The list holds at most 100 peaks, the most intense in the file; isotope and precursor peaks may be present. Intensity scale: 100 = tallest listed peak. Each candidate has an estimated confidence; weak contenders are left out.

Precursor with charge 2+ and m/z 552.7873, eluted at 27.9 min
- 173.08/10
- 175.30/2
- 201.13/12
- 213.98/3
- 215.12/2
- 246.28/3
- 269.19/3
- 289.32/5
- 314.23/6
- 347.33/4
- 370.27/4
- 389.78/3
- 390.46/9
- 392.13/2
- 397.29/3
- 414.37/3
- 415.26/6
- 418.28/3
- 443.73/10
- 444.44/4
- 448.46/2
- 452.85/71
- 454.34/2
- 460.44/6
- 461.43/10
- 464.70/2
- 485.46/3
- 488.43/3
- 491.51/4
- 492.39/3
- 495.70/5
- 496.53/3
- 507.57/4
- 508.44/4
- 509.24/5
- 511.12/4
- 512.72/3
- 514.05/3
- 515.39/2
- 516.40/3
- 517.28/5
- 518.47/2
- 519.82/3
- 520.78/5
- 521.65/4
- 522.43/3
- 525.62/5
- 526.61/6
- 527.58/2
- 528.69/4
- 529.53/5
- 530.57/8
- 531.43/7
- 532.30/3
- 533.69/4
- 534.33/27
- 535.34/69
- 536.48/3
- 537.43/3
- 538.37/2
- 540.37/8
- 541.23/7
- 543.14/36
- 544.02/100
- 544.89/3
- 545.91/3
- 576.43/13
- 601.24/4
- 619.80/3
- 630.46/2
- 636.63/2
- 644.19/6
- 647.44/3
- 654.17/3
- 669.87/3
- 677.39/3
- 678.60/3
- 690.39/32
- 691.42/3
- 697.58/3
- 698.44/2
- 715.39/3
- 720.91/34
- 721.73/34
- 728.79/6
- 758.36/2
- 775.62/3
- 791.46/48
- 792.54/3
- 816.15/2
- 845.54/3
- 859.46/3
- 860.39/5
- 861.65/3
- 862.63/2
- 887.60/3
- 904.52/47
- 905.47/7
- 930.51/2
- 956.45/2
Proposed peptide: SILTNDATNR
Conf.: secure, 99%
Modifications: none
Calculated mass: 1103.5571 Da
Error: +2.7 ppm
Intensity explained: 47%
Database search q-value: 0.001
Source protein: Protocadherin Fat 4 (CGI_10015666, K1PTY5)
Position in protein: 3173-3182
Organism: Magallana gigas
Precursor neutral mass: 1103.560 Da
Order taken from the database: S1-I2
Assigned peaks: 175.30 is y1, 289.32 is y2, 390.46 is y3, 461.43 is y4, 576.43 is y5, 690.39 is y6, 791.46 is y7, 904.52 is y8, 452.85 is y8 2+, 201.13 is b2, 314.23 is b3, 415.26 is b4, 715.39 is b7, 930.51 is b9, 443.73 is y8-H2O 2+, 397.29 is b4-H2O, 173.08 is a2, 544.02 is precursor-H2O 2+, 691.42 is y6 isotope, 792.54 is y7 isotope, 905.47 is y8 isotope

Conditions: The sample derives from Magallana gigas. Conditions of this sample: material: gill mitochondria. The sample was digested using trypsin. Ion dissociation was performed by CID. Fragment tolerance: 0.5 m/z.